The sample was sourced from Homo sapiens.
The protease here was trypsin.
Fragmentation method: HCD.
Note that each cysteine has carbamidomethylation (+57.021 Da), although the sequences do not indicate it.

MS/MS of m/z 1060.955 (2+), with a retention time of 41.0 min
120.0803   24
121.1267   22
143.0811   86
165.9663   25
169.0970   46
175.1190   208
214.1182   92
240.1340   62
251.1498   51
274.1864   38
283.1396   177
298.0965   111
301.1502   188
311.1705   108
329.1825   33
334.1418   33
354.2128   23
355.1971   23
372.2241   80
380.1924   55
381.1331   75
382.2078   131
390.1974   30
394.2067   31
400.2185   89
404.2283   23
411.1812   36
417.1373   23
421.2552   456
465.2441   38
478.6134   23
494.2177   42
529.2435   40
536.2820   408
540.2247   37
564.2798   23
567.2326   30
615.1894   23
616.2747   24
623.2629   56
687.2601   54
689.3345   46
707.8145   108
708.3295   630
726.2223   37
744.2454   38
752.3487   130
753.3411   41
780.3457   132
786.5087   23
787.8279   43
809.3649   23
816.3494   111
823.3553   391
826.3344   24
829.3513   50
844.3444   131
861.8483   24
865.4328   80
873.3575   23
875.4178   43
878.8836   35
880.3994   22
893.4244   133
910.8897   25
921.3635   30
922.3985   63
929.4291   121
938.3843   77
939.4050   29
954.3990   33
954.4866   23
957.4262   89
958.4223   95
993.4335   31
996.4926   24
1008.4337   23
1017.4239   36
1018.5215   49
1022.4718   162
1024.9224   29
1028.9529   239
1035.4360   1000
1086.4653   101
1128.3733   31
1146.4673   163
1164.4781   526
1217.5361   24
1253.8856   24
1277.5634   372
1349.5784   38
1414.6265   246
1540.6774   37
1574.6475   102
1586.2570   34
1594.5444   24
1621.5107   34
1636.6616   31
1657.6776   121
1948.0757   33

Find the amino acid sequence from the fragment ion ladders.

Charge 2+ and m/z 1060.955 put the neutral mass of the precursor at 2119.895 Da.

y series, read from the C-terminus, starting from water plus a proton (19.018):
y1 175.1190: +156.1012 = R
y2 274.1864: +99.0674 = V
y3 421.2552: +147.0688 = F
y4 536.2820: +115.0268 = D
y6 708.3295: +172.0475 = a gap consistent with D + G
y7 823.3553: +115.0258 = D
y8 938.3843: +115.0290 = D
y9 1035.4360: +97.0517 = P
y10 1164.4781: +129.0421 = E
y11 1277.5634: +113.0853 = L/I
y12 1414.6265: +137.0631 = H
y13 1574.6475: +160.0210 = C(+57.02)
From the final y ion to the full peptide (MH+): 546.26 = a gap, left open

b ladder as read from the N-terminus, with a proton (1.007) as the base:
b2 143.0811: +142.0738 = maybe A + A
b3 214.1182: +71.0371 = A
b4 301.1502: +87.0320 = S
b5 400.2185: +99.0683 = V
b? 844.3444: +444.1259 = a gap, left open
b? 957.4262: +113.0818 = L/I
b? 1086.4653: +129.0391 = E

Between the cleavages of b 400.2185 and y 1574.6475, by the precursor mass: 147.04 = M(+15.99)

Sequence with mass gaps: <gap 142.0738>ASVM[+15.9949]CHLEPDD<gap 172.0475>DFVR. Mass does not tell L from I, so L stands for either.

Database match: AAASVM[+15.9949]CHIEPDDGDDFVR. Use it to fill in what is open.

AA weighs 142.074, for the gap of 142.0738.
GD weighs 172.048, for the gap of 172.0475.
Peptide mass: 2119.894 Da (calculated).

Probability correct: 99%
Fragment ions:
120.0803 → Imm-F
143.0811 → b2
175.1190 → y1
214.1182 → b3
251.1498 → int HI
274.1864 → y2
283.1396 → b4-H2O
298.0965 → int CH
301.1502 → b4
329.1825 → int AASV
334.1418 → int SVM[+15.9949]
372.2241 → a5
380.1924 → int HIE
382.2078 → b5-H2O
400.2185 → b5
404.2283 → y3-NH3
411.1812 → int CHI
421.2552 → y3
529.2435 → b6-H2O
536.2820 → y4
540.2247 → int CHIE
615.1894 → int PDDGDD
707.8145 → y12 2+
708.3295 → y6
780.3457 → b8-CH4SO
787.8279 → y13 2+
816.3494 → a8
823.3553 → y7
826.3344 → b8-H2O
844.3444 → b8
878.8836 → y15-CH4SO 2+
893.4244 → b9-CH4SO
910.8897 → y15 2+
921.3635 → y8-NH3
922.3985 → y16-CH4SO 2+
929.4291 → a9
938.3843 → y8
954.3990 → y16 2+
957.4262 → b9
958.4223 → b9 isotope
1017.4239 → y9-H2O
1022.4718 → b10-CH4SO
1028.9529 → prec-CH4SO 2+
1035.4360 → y9
1086.4653 → b10
1146.4673 → y10-H2O
1164.4781 → y10
1277.5634 → y11
1349.5784 → b13-CH4SO
1414.6265 → y12
1574.6475 → y13
1636.6616 → b16-CH4SO